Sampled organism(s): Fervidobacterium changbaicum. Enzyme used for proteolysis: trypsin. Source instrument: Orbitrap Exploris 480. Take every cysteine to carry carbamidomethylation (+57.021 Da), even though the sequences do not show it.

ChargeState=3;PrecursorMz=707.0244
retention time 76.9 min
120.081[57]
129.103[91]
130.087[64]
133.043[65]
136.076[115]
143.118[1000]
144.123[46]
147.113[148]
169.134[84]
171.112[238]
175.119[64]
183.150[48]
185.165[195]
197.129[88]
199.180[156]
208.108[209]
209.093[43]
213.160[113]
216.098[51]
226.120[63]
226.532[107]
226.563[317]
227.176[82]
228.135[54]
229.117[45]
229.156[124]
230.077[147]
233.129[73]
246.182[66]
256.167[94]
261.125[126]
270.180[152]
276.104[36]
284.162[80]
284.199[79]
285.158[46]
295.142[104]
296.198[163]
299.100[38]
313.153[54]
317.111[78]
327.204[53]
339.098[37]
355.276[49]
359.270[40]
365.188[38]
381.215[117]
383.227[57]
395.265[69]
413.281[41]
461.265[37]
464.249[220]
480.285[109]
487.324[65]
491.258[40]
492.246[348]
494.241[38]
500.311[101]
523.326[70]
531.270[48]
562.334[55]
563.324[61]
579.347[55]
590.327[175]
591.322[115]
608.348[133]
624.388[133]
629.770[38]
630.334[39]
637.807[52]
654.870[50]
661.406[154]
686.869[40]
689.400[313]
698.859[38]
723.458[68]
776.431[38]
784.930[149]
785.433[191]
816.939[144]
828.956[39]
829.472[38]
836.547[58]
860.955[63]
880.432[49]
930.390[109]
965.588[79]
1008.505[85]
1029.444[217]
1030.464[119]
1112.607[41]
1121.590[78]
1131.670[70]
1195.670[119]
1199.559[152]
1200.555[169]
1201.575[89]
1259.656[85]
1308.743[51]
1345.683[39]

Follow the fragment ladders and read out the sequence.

Neutral mass 2118.051 Da (precursor m/z 707.0244, 3+).

y ladder, starting at 19.018 for water plus a proton, read from the C-terminus:
y1 147.113: +128.095 = K
y2 246.182: +99.069 = V
y3 359.270: +113.088 = L/I
y4 487.324: +128.054 = Q
y5 624.388: +137.064 = H
y6 723.458: +99.070 = V
y7 836.547: +113.089 = L/I
y8 965.588: +129.041 = E
y9 1112.607: +147.019 = M(+15.99)
y10 1259.656: +147.049 = M(+15.99)
Going from the last y ion to the whole peptide (MH+): 859.40 = unidentified residues

b ladder, read from the N-terminal end, beginning with a proton (1.007):
b2 171.112: +170.105 = a gap (could be A + V, or G + L/I, in either order)
b3 285.158: +114.046 = N

The complement of y 1259.656 lies 575.25 from b 285.158: unidentified residues

What the steps support is [170.105]N[575.25]M(+15.99)M(+15.99)ELVHQLVK; they leave the rest open. Read L as L or I.

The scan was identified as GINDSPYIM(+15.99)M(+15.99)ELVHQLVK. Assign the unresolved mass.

- GI: calculated 170.106, observed 170.105
- DSPYI: calculated 575.259, observed 575.25
The whole peptide comes to 2118.049 Da, against 2118.051 measured.

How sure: 99%
Matched peaks: 129.103 = y1-H2O | 130.087 = y1-NH3 | 136.076 = Y immonium | 143.118 = a2 | 144.123 = a2 iso1 | 147.113 = y1 | 171.112 = b2 | 229.156 = y2-NH3 | 246.182 = y2 | 285.158 = b3 | 299.100 = internal-NDS-H2O | 317.111 = internal-NDS | 359.270 = y3 | 487.324 = y4 | 624.388 = y5 | 630.334 = y10(2+) | 686.869 = y11(2+) | 723.458 = y6 | 784.930 = y13-CH4SO(2+) | 785.433 = y13-CH4SO(2+) iso1 | 816.939 = y13(2+) | 836.547 = y7 | 965.588 = y8 | 1112.607 = y9 | 1259.656 = y10 | 1308.743 = y11-CH4SO